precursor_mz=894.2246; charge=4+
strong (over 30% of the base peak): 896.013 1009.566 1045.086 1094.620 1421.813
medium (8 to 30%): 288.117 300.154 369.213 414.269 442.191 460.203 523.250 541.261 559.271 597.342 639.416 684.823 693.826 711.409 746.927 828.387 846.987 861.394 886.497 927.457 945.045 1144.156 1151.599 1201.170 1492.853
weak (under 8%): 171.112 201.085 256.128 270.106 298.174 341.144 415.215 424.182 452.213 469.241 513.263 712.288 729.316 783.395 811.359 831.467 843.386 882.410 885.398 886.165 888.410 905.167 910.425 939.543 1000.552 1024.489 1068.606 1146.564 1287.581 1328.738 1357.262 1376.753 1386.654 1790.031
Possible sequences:
- ADTATVSNTGPSANVVAEVPSIAPQKETAQPKPVAK - almost certain
Elemental formula: C154H257N43O54; Share of listed intensity explained: 68%; Cleavages seen: 18 of 35; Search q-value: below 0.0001; Taxon: Pisum sativum; Neutral mass: 3572.869 Da; Order not fixed by the main ion series: A1-T3, A4-T5, S7-T9, P11-A13, S21-I22, P24-K26, E27-Q30, P31-K32, P33-K36
Annotated peaks:
- internal-VA, 171.112
- internal-AE, 201.085
- internal-TGP, 256.128
- b3-H2O+, 270.106
- b3+, 288.117
- internal-PSI, 298.174
- internal-VAE, 300.154
- b4-H2O+, 341.144
- internal-PSIA, 369.213
- y4+, 414.269
- b5-H2O+, 442.191
- b5+, 460.203
- internal-PSANV, 469.241
- b6-H2O+, 541.261
- b6+, 559.271
- y17+++, 597.342
- y6+, 639.416
- y13++, 711.409
- y14++, 746.927
- b9-H2O+, 843.386
- y16++, 846.987
- b9+, 861.394
- y26+++, 886.165
- y17-H2O++, 886.497
- y27+++, 905.167
- y18++, 945.045
- y19-H2O++, 1000.552
- y19++, 1009.566
- y20++, 1045.086
- y10+, 1068.606
- y21++, 1094.620
- y22++, 1144.156
- y23++, 1201.170
- b14+, 1287.581
- y26++, 1328.738
- y27++, 1357.262
- b15+, 1386.654
- y13+, 1421.813
- y14+, 1492.853
- y17+, 1790.031

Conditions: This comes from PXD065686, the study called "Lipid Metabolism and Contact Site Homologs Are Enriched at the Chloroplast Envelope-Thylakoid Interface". Taxon: Lathyrus oleraceus. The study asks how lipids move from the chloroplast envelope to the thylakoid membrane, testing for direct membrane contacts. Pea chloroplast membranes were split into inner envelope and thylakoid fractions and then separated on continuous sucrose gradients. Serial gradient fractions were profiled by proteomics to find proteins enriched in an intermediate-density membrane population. Sample conditions: material: chloroplast membrane fraction; extract: sucrose gradient membrane fraction, in-gel tryptic digest. Cleaved with trypsin. MS used: Orbitrap Eclipse.